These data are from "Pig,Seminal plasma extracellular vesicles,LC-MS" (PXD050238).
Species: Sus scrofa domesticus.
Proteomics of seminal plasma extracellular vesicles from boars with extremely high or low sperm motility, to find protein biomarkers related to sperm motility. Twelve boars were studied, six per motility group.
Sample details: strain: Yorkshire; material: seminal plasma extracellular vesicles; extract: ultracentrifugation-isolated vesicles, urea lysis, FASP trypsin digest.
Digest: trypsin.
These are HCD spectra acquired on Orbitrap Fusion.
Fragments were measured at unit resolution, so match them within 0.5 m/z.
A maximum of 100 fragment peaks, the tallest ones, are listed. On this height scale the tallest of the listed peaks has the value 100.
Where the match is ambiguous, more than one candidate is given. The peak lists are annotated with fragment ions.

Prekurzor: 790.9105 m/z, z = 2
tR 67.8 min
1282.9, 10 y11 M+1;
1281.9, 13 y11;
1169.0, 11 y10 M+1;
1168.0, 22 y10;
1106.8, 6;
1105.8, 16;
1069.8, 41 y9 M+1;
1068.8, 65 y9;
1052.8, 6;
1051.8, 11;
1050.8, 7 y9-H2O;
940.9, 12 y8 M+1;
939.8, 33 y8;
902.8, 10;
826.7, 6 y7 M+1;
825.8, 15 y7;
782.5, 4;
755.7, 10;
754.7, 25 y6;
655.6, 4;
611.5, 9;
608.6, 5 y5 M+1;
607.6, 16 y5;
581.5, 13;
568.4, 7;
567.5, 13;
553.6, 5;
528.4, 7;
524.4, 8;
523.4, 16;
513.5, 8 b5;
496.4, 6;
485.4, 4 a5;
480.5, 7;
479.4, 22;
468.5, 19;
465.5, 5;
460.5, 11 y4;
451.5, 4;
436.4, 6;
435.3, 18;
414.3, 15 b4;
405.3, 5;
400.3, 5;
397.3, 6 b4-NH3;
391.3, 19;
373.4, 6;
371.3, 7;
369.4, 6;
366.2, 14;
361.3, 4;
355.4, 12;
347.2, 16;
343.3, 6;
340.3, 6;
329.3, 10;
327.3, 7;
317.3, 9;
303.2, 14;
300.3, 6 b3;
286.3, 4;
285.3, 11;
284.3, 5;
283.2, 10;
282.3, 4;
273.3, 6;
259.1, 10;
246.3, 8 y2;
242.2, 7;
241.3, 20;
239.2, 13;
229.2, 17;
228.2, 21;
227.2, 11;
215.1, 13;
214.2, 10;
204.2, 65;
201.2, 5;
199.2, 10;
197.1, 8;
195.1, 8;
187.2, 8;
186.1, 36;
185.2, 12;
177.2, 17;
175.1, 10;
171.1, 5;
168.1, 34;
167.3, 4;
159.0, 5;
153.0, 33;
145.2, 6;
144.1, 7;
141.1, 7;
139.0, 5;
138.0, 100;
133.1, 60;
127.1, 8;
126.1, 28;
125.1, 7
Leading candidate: AN(deam)INVENAFFTLAR, 0.70; alternatively ANIN(deam)VENAFFTLAR, 0.10; alternatively none of these, 0.20
Same sequence; the site is what is uncertain.